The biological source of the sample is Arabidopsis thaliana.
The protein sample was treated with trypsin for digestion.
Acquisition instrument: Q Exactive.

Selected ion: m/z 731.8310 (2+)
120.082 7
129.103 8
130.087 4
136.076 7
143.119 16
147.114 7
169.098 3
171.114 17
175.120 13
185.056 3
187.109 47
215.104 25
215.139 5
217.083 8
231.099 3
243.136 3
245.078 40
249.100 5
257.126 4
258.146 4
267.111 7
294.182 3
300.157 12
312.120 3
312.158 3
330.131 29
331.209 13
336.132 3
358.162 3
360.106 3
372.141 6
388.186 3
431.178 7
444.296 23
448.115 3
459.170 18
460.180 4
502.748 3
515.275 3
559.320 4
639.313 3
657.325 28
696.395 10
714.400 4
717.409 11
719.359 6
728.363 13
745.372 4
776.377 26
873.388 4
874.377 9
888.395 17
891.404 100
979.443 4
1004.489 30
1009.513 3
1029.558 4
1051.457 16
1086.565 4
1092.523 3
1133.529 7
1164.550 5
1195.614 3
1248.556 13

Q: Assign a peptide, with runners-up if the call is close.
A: DVDEIN(+0.98)GC(+57.02)DIGVR (secure, 99%)

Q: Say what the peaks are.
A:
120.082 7 unassigned
129.103 8 unassigned
130.087 4 unassigned
136.076 7 unassigned
143.119 16 internal IG-CO
147.114 7 unassigned
169.098 3 unassigned
171.114 17 internal IG
175.120 13 y1
185.056 3 unassigned
187.109 47 a2
215.104 25 b2
215.139 5 internal EI-CO
217.083 8 internal DE-CO
231.099 3 unassigned
243.136 3 internal EI
245.078 40 internal DE
249.100 5 unassigned
257.126 4 unassigned
258.146 4 unassigned
267.111 7 unassigned
294.182 3 unassigned
300.157 12 unassigned
312.120 3 b3-H2O
312.158 3 unassigned
330.131 29 b3
331.209 13 y3
336.132 3 unassigned
358.162 3 internal DEI
360.106 3 unassigned
372.141 6 unassigned
388.186 3 unassigned
431.178 7 a4
444.296 23 y4
448.115 3 internal N(+0.98)GC(+57.02)D
459.170 18 b4
460.180 4 unassigned
502.748 3 y9++
515.275 3 unassigned
559.320 4 y5
639.313 3 unassigned
657.325 28 unassigned
696.395 10 unassigned
714.400 4 unassigned
717.409 11 unassigned
719.359 6 y6
728.363 13 unassigned
745.372 4 unassigned
776.377 26 y7
873.388 4 y8-H2O
874.377 9 y8-NH3
888.395 17 unassigned
891.404 100 y8
979.443 4 unassigned
1004.489 30 y9
1009.513 3 unassigned
1029.558 4 unassigned
1051.457 16 unassigned
1086.565 4 unassigned
1092.523 3 unassigned
1133.529 7 y10
1164.550 5 unassigned
1195.614 3 unassigned
1248.556 13 y11